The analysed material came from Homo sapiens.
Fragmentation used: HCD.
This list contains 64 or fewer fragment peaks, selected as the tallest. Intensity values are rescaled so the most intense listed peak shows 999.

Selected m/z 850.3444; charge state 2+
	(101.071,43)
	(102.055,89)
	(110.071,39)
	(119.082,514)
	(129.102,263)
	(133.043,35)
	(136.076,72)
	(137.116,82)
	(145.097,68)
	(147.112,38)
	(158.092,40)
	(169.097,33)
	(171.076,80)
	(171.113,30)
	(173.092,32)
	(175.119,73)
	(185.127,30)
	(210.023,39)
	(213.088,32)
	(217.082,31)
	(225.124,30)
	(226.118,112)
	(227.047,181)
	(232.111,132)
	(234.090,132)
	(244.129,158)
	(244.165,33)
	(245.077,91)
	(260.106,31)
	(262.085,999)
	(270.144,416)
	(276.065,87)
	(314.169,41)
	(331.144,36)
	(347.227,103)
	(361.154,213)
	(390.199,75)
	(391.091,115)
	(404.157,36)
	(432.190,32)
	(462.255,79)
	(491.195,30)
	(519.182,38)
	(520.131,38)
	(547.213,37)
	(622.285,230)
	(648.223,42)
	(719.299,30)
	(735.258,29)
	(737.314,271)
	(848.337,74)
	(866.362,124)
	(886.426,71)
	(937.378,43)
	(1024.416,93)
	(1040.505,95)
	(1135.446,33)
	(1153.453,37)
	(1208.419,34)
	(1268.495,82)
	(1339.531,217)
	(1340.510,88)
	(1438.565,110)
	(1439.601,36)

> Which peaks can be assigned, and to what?
347.227 -> y3 +KSL; 462.255 -> y4 +D; 622.285 -> y5 +C[+57.0215]; 737.314 -> y6 +N[+0.9840]; 866.362 -> y7 +E; 937.378 -> y8 +A; 1024.416 -> y9 +S; 1153.453 -> y10 +E; 1268.495 -> y11 +D; 1339.531 -> y12 +A; 262.085 -> b2 +TC[+57.0215]; 361.154 -> b3 +V; 432.190 -> b4 +A; 547.213 -> b5 +D; 719.299 -> y6-H2O; 848.337 -> y7-H2O; 1135.446 -> y10-H2O; 234.090 -> a2; 171.113 -> internal VA; 217.082 -> internal ES; 232.111 -> internal C[+57.0215]V-CO; 244.129 -> internal DK; 245.077 -> internal DE; 260.106 -> internal C[+57.0215]V; 276.065 -> internal N[+0.9840]C[+57.0215]; 331.144 -> internal C[+57.0215]VA; 391.091 -> internal N[+0.9840]C[+57.0215]D; 404.157 -> internal C[+57.0215]DK; 491.195 -> internal C[+57.0215]DKS; 519.182 -> internal N[+0.9840]C[+57.0215]DK; 520.131 -> internal EN[+0.9840]C[+57.0215]D; 102.055 -> E immonium; 133.043 -> C(cam) immonium

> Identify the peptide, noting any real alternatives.
TC[+57.0215]VADESAEN[+0.9840]C[+57.0215]DKSL [0.99]

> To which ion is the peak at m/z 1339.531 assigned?
The ion y12 accounts for m/z 1339.531: the last 12 residues (ADESAENCDKSL), charge 1+.

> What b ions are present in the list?
b2, b3, b4 and b5.

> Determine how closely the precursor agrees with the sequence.
Error +1.7 ppm vs. calculated m/z 850.3429.